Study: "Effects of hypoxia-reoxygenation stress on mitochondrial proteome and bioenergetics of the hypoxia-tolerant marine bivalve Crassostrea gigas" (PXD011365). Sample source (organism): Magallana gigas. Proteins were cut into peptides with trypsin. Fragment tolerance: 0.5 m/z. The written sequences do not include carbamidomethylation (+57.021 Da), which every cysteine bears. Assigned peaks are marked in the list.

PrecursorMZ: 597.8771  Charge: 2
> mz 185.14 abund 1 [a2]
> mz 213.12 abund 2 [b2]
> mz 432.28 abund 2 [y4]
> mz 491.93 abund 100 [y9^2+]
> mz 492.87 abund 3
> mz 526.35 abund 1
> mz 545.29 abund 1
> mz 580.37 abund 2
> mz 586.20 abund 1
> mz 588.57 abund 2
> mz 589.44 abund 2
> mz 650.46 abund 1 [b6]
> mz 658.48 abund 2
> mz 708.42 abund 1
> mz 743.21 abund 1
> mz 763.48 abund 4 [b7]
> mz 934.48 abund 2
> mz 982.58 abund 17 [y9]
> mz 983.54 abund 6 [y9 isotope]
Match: VLPNLILGVEK, probability 90%
Formula: C56H99N13O15 | Intensity explained: 88% | Cleavages seen: 3 of 10 | Species: Magallana gigas | Measured neutral mass: 1193.740 Da | Order taken from the database: V1-L2, P3-I6, G8-K11